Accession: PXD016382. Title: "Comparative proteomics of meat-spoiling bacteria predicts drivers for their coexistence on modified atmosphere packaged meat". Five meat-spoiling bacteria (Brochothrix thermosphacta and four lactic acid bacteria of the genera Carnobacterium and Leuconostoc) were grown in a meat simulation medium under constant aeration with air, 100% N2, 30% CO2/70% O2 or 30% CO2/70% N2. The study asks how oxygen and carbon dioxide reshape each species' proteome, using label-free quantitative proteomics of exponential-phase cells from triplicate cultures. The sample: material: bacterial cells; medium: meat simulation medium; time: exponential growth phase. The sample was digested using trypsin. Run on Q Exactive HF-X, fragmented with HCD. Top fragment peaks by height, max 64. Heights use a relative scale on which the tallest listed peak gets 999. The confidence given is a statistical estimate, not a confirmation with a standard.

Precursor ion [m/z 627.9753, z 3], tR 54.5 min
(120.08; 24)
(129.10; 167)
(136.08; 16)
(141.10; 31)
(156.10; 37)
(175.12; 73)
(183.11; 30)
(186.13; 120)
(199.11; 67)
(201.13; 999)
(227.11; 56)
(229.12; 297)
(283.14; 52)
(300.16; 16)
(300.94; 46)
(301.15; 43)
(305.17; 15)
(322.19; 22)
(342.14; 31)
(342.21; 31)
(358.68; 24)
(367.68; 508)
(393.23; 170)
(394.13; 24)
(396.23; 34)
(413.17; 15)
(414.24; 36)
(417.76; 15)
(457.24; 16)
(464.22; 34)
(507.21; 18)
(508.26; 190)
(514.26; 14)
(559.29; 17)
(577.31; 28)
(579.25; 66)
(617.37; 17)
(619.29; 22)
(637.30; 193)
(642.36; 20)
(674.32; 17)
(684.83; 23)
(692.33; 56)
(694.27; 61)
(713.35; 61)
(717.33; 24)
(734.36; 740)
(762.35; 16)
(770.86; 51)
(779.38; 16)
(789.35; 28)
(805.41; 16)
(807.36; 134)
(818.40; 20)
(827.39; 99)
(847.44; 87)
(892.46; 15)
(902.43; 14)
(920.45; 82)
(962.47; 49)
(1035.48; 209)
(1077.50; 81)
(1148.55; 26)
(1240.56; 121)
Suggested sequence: DILDGKYDDLPEDAFR - 0.99
Modifications: none
Chemical formula: C83H124N20O30
Calculated monoisotopic mass: 1880.8792 Da
Matched intensity: 85%
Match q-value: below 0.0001
Neutral mass: 1880.904 Da
Interpreted peaks:
ion	m/z
imm(F)	120.08
imm(Y)	136.08
y(1)	175.12
int(GK)	186.13
int(PE-CO)	199.11
a(2)	201.13
int(PE)	227.11
b(2)	229.12
int(DGK)	301.15
y(2)-NH3	305.17
y(2)	322.19
int(PED)	342.14
b(3)	342.21
y(6)-H2O²⁺	358.68
y(6)²⁺	367.68
y(3)	393.23
int(YDD)	394.13
int(PEDA)	413.17
int(LDGK)	414.24
b(4)	457.24
int(DGKY)	464.22
int(YDDL)	507.21
y(4)	508.26
b(5)	514.26
y(5)-H2O	619.29
y(5)	637.30
b(6)	642.36
y(11)²⁺	684.83
y(12)²⁺	713.35
y(6)-NH3	717.33
y(6)	734.36
y(13)-NH3²⁺	762.35
y(13)²⁺	770.86
b(7)	805.41
y(14)-H2O²⁺	818.40
y(14)²⁺	827.39
y(7)	847.44
a(8)	892.46
b(8)-H2O	902.43
b(8)	920.45
y(8)	962.47
b(9)	1035.48
y(9)	1077.50
b(10)	1148.55
y(10)	1240.56